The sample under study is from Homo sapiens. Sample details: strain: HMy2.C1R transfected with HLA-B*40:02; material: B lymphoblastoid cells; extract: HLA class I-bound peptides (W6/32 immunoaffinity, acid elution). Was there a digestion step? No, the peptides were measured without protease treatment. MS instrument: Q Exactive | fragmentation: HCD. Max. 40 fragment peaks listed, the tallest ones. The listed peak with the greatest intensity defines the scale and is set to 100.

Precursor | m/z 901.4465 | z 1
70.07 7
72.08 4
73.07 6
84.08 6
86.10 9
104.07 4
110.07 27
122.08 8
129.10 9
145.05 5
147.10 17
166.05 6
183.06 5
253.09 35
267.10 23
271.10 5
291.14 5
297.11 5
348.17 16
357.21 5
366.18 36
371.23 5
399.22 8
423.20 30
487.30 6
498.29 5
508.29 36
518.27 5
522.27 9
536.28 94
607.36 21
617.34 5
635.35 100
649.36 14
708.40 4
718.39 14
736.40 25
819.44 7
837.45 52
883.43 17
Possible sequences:
#1 DGLHLVTM(ox) - 75%
#2 HDIGIVTM(ox) - 10%
The fragments do not clearly separate these candidates.
Precursor neutral mass: 900.439 Da
Marked peaks under the best match:
imm. V	72.08
imm. L/I	86.10
imm. H	110.07
y1	166.05
y2	267.10
b4	423.20
a5	508.29
b5-H2O	518.27
b5	536.28
a6	607.36
b6-H2O	617.34
b6	635.35
a7	708.40
b7-H2O	718.39
b7	736.40
precursor-CH4SO	837.45
precursor-H2O	883.43